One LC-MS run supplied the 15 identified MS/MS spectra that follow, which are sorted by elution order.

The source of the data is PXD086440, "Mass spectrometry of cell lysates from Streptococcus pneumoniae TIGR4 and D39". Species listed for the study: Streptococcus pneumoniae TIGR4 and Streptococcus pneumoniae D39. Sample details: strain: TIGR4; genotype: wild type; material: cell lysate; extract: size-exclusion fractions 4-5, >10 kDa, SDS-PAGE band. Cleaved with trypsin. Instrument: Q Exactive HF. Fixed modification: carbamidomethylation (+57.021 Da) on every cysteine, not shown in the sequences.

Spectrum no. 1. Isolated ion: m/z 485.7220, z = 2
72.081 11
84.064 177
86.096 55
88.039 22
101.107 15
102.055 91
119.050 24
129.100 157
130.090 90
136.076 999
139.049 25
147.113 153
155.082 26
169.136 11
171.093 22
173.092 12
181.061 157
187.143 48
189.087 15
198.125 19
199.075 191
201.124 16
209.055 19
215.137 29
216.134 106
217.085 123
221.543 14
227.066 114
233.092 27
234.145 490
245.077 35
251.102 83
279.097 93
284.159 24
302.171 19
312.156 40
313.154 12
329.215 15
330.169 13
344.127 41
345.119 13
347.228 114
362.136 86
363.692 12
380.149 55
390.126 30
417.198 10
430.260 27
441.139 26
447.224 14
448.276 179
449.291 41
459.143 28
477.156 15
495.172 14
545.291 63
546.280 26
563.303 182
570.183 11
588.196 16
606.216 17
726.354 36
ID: EDYDTLSK (prob. 99%)
Modified residues: none; Taxon: Streptococcus pneumoniae; Precursor neutral mass: 969.429 Da
Fragment ions: 147.113 y1, 234.145 y2, 347.228 y3, 448.276 y4, 563.303 y5, 245.077 b2, 216.134 y2-H2O, 329.215 y3-H2O, 545.291 y5-H2O, 546.280 y5-NH3, 227.066 b2-H2O, 390.126 b3-H2O, 102.055 a1, 380.149 a3, 187.143 internal-TL-CO, 201.124 internal-LS, 215.137 internal-TL, 251.102 internal-DY-CO, 279.097 internal-DY, 284.159 internal-TLS-H2O, 302.171 internal-TLS, 417.198 internal-DTLS, 495.172 internal-DYDT, 86.096 Imm-L/I, 88.039 Imm-D, 101.107 Imm-K, 136.076 Imm-Y

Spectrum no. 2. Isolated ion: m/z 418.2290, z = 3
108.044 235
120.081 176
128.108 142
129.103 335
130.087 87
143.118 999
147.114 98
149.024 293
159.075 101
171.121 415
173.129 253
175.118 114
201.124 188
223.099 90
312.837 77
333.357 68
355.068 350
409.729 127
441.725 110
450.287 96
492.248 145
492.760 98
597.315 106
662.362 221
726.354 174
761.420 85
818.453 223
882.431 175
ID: AVVTGVEM(ox)FRK (prob. 99%)
Modified residues: oxidation on M8; Taxon: Streptococcus pneumoniae; Precursor neutral mass: 1251.665 Da
Fragment ions: 147.114 y1, 450.287 y3, 597.315 y4, 726.354 y5, 882.431 y7, 441.725 y7++, 492.248 y8++, 130.087 y1-NH3, 662.362 y5-CH4SO, 818.453 y7-CH4SO, 409.729 y7-CH4SO++, 143.118 a2, 120.081 Imm-F

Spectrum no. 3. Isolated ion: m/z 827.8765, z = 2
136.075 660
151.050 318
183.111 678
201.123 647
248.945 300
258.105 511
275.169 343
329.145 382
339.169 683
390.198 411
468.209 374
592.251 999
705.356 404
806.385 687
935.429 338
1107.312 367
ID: EVQEAYETLSDDQK (prob. 90%)
Modified residues: none; Taxon: Streptococcus pneumoniae; Precursor neutral mass: 1653.738 Da
Fragment ions: 275.169 y2, 390.198 y3, 592.251 y5, 806.385 y7, 935.429 y8, 339.169 b3-H2O, 468.209 b4-H2O, 201.123 a2, 258.105 internal-QE, 329.145 internal-QEA, 136.075 Imm-Y

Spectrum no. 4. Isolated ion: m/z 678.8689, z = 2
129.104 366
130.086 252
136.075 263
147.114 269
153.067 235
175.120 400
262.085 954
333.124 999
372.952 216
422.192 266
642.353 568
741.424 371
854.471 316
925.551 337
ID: M(ox)NAVAIVGPNGIGK (prob. 90%)
Modified residues: oxidation on M1; Taxon: Streptococcus pneumoniae; Precursor neutral mass: 1355.723 Da
Fragment ions: 147.114 y1, 642.353 y7, 741.424 y8, 925.551 y10, 262.085 b2, 333.124 b3, 129.104 y1-H2O, 130.086 y1-NH3

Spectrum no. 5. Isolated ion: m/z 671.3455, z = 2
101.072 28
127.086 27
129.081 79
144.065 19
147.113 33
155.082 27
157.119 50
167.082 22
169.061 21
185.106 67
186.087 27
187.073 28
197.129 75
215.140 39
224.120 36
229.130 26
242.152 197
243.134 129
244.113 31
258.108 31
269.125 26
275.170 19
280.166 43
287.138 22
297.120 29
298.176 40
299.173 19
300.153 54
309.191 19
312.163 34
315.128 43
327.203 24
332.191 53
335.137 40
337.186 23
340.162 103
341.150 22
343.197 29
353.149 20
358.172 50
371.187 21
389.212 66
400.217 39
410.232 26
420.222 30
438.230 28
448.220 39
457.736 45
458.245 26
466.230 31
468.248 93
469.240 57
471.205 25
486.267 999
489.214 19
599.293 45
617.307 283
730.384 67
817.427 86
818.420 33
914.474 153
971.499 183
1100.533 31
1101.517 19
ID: GALEGPSIMPGGQK (prob. 99%)
Modified residues: none; Taxon: Streptococcus pneumoniae; Precursor neutral mass: 1340.676 Da
Fragment ions: 147.113 y1, 275.170 y2, 332.191 y3, 389.212 y4, 486.267 y5, 617.307 y6, 730.384 y7, 817.427 y8, 914.474 y9, 457.736 y9++, 971.499 y10, 1100.533 y11, 242.152 b3, 371.187 b4, 469.240 y5-NH3, 400.217 y8-H2O++, 101.072 a2, 343.197 a4, 127.086 internal-GP-CO, 155.082 internal-GP, 169.061 internal-EG-H2O, 186.087 internal-GQ, 187.073 internal-EG, 215.140 internal-LE-CO, 243.134 internal-LE, 280.166 internal-PSI-H2O, 298.176 internal-PSI, 300.153 internal-LEG, 340.162 internal-PGGQ

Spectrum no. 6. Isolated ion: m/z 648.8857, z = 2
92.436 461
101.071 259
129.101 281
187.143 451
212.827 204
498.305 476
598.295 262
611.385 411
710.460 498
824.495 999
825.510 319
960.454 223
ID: RLIDIVNPTQK (prob. 90%)
Modified residues: none; Taxon: Streptococcus pneumoniae; Precursor neutral mass: 1295.757 Da
Fragment ions: 498.305 b4, 611.385 b5, 710.460 b6, 824.495 b7, 129.101 y1-H2O, 101.071 Imm-Q

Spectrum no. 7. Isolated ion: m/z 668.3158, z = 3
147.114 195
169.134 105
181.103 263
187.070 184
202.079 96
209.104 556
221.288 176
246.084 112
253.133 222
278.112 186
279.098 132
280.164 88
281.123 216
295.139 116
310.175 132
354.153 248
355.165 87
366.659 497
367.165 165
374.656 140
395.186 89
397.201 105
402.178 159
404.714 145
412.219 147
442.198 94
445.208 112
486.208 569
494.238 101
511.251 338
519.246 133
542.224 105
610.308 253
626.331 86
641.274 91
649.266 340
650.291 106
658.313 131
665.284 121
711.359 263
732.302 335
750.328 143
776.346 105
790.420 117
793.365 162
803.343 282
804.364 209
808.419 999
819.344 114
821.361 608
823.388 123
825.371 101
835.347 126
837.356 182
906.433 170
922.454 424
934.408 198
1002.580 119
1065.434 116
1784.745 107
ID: HAYNYTAIM(ox)NPTVNSYK (prob. 99%)
Modified residues: oxidation on M9; Taxon: Streptococcus pneumoniae; Precursor neutral mass: 2001.926 Da
Fragment ions: 147.114 y1, 310.175 y2, 397.201 y3, 511.251 y4, 610.308 y5, 711.359 y6, 808.419 y7, 404.714 y7++, 922.454 y8, 209.104 b2, 486.208 b4, 649.266 b5, 750.328 b6, 821.361 b7, 790.420 y7-H2O, 354.153 b3-H2O, 732.302 b6-H2O, 366.659 b6-H2O++, 803.343 b7-H2O, 402.178 b7-H2O++, 793.365 a7, 278.112 internal-YN, 412.219 internal-NPTV, 542.224 internal-YNYT

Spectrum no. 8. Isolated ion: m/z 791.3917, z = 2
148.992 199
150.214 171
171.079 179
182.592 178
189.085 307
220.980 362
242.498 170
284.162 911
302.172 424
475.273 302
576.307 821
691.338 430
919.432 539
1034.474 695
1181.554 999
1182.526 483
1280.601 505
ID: TSIVFDEVDTGVSGR (prob. 99%)
Modified residues: none; Taxon: Streptococcus pneumoniae; Precursor neutral mass: 1580.769 Da
Fragment ions: 576.307 y6, 691.338 y7, 919.432 y9, 1034.474 y10, 1181.554 y11, 1280.601 y12, 189.085 b2, 302.172 b3, 171.079 b2-H2O, 284.162 b3-H2O

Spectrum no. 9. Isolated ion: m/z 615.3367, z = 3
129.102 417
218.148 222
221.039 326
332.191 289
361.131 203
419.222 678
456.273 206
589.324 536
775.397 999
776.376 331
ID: VDKIVLNMGVGEAVSNAK (prob. 90%)
Modified residues: none; Taxon: Streptococcus pneumoniae; Precursor neutral mass: 1842.988 Da
Fragment ions: 218.148 y2, 332.191 y3, 419.222 y4, 589.324 y6, 775.397 y8, 456.273 b4, 129.102 y1-H2O

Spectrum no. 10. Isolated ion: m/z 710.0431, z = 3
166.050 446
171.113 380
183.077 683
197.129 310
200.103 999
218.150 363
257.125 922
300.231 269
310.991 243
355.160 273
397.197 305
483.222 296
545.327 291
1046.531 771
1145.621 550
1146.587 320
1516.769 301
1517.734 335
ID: AQGIEIGNSLVEEDKLDVAK (prob. 90%)
Modified residues: none; Taxon: Streptococcus pneumoniae; Precursor neutral mass: 2127.107 Da
Fragment ions: 218.150 y2, 545.327 y5, 1046.531 y9, 1145.621 y10, 1516.769 y14, 200.103 b2, 257.125 b3, 183.077 b2-NH3, 171.113 internal-GI

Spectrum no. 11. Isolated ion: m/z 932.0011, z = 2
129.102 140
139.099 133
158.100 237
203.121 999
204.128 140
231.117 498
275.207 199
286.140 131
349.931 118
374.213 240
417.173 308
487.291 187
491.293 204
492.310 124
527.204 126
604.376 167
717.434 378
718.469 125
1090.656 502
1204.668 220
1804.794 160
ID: MVADLENPYILITDKK (prob. 90%)
Modified residues: none; Taxon: Streptococcus pneumoniae; Precursor neutral mass: 1861.988 Da
Fragment ions: 275.207 y2, 604.376 y5, 1090.656 y9, 231.117 b2, 417.173 b4, 129.102 y1-H2O, 203.121 a2, 286.140 internal-VAD, 487.291 internal-PYIL

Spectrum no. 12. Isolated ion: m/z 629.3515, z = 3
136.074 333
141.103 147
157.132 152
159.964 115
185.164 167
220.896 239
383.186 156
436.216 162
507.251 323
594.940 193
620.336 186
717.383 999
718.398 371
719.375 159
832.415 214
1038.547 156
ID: LVQLGIYPAVDPLASSSR (prob. 90%)
Modified residues: none; Taxon: Streptococcus pneumoniae; Precursor neutral mass: 1885.033 Da
Fragment ions: 436.216 y4, 507.251 y5, 620.336 y6, 717.383 y7, 832.415 y8, 185.164 a2, 136.074 Imm-Y

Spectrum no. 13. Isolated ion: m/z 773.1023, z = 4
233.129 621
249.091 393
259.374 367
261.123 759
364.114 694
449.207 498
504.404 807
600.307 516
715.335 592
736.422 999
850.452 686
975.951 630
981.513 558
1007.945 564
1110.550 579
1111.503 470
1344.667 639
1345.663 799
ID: TM(ox)DIGGDKELPYFDM(ox)PHEMNPFLGFR (prob. 90%)
Modified residues: oxidation on M2 and oxidation on M15; Taxon: Streptococcus pneumoniae; Precursor neutral mass: 3088.380 Da
Fragment ions: 736.422 y6, 850.452 y7, 981.513 y8, 1110.550 y9, 1344.667 y11, 249.091 b2, 364.114 b3, 233.129 internal-PY-CO, 261.123 internal-PY, 1345.663 y11 isotope

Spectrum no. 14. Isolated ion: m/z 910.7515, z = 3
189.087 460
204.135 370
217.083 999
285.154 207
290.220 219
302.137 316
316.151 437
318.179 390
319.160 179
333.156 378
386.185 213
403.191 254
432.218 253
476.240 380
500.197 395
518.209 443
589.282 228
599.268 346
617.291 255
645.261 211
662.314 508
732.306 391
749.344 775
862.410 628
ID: SEVSDVFNAVIDGTDATM(ox)LSGESANGK (prob. 90%)
Modified residues: oxidation on M18; Taxon: Streptococcus pneumoniae; Precursor neutral mass: 2729.233 Da
Fragment ions: 204.135 y2, 318.179 y3, 476.240 y5, 662.314 y7, 749.344 y8, 217.083 b2, 316.151 b3, 518.209 b5, 732.306 y8-NH3, 500.197 b5-H2O, 599.268 b6-H2O, 189.087 a2, 285.154 internal-NAV, 302.137 internal-VSD, 333.156 internal-FNA

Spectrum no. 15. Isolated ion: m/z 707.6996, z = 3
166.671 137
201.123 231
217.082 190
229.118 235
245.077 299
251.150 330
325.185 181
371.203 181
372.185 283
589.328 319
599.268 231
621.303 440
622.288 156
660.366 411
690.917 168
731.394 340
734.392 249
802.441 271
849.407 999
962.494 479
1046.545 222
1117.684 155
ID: HLPDSAIDLLDEAAATVQNK (prob. 90%)
Modified residues: none; Taxon: Streptococcus pneumoniae; Precursor neutral mass: 2120.077 Da
Fragment ions: 589.328 y5, 660.366 y6, 731.394 y7, 802.441 y8, 251.150 b2, 621.303 b6, 734.392 b7, 849.407 b8, 962.494 b9, 371.203 y3-H2O, 372.185 y3-NH3, 201.123 internal-TV, 217.082 internal-DE-CO, 229.118 internal-ID, 245.077 internal-DE, 599.268 internal-PDSAID